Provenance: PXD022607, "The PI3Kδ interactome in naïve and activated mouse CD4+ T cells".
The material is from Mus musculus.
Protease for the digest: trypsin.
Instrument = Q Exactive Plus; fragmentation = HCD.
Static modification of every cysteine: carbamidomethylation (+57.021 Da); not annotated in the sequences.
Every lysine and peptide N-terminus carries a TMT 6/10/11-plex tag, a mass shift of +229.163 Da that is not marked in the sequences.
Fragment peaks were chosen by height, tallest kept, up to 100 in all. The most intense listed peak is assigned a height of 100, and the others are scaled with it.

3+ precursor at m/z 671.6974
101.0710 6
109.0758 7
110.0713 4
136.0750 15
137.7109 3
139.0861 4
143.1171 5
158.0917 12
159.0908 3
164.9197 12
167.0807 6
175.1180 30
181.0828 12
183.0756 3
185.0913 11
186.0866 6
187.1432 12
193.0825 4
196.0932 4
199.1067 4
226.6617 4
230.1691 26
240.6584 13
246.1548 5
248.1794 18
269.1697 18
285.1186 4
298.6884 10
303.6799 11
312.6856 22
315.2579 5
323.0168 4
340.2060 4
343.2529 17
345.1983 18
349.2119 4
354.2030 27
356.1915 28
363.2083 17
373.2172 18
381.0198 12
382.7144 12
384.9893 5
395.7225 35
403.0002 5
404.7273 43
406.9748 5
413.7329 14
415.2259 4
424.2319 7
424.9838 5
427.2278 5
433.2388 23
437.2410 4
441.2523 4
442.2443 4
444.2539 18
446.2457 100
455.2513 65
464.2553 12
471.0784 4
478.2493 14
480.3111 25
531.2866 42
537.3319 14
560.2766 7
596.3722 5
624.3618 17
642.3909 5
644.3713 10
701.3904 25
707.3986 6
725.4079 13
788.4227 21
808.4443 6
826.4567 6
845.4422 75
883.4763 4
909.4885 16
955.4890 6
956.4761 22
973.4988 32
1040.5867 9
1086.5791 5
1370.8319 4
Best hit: LHGSTTTLQGSGISAPTR - 0.99
Mods: only the fixed ones; Monoisotopic mass: 2012.0854 Da; Mass error: -7.4 ppm; Share of listed intensity explained: 65%; Protein's organism: Mus musculus; Order not fixed by the main ion series: P16-T17
Fragment annotation: [(101.0710, "immonium Q"), (110.0713, "immonium H"), (158.0917, "y1-NH3"), (175.1180, "y1"), (186.0866, "internal QG"), (199.1067, "internal PT"), (230.1691, "tag ion"), (240.6584, "b2²⁺"), (269.1697, "b3²⁺"), (303.6799, "b4-H2O²⁺"), (312.6856, "b4²⁺"), (315.2579, "a1"), (343.2529, "b1"), (354.2030, "b5-H2O²⁺"), (356.1915, "y3-NH3"), (363.2083, "b5²⁺"), (373.2172, "y3"), (404.7273, "b6-H2O²⁺"), (413.7329, "b6²⁺"), (427.2278, "y4-NH3"), (444.2539, "y4"), (455.2513, "b7-H2O²⁺"), (464.2553, "b7²⁺"), (478.2493, "y10-H2O²⁺"), (480.3111, "b2"), (531.2866, "y5"), (537.3319, "b3"), (596.3722, "a4"), (624.3618, "b4"), (644.3713, "y6"), (701.3904, "y7"), (707.3986, "b5-H2O"), (725.4079, "b5"), (788.4227, "y8"), (808.4443, "b6-H2O"), (826.4567, "b6"), (845.4422, "y9"), (909.4885, "b7-H2O"), (955.4890, "y10-H2O"), (956.4761, "y10-NH3"), (973.4988, "y10"), (1040.5867, "b8"), (1086.5791, "y11")]